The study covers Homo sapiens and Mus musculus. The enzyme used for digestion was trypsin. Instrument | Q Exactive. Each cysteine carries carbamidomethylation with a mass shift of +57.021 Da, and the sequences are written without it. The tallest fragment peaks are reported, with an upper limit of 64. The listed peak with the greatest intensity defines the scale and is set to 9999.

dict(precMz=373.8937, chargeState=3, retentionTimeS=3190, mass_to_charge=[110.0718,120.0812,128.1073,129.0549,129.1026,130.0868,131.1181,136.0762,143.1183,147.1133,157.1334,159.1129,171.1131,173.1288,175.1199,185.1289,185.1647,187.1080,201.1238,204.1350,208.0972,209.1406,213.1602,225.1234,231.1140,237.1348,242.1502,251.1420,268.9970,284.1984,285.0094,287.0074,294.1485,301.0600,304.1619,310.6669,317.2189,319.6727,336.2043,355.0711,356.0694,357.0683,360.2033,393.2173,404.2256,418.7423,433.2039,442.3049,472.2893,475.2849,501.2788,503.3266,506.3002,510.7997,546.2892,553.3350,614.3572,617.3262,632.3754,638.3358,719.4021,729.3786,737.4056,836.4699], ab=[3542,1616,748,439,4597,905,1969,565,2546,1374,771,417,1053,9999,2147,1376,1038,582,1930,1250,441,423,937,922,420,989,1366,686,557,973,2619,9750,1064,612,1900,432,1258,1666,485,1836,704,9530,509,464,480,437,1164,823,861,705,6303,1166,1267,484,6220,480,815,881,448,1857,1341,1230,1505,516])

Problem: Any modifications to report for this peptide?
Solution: No, none to report.

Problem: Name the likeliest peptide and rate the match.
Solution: VALVVHPGTAR, probability 99%

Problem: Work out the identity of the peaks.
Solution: 110.0718: Imm-H | 143.1183: a2 | 171.1131: b2 | 175.1199: y1 | 251.1420: y5++ | 284.1984: b3 | 310.6669: y6-H2O++ | 319.6727: y6++ | 336.2043: int VVH | 360.2033: y7-H2O++ | 404.2256: y4 | 418.7423: y8++ | 475.2849: y9++ | 501.2788: y5 | 510.7997: y10++ | 638.3358: y6 | 719.4021: y7-H2O | 737.4056: y7 | 836.4699: y8

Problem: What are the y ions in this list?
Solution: y1, y4, y5, y6, y7, y8, y9 and y10.

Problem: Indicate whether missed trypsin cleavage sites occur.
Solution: None.

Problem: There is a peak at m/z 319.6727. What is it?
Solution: At m/z 319.6727 the ion is y6++, which denotes the last 6 residues (HPGTAR), charge 2+.

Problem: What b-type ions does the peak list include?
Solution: b2 and b3.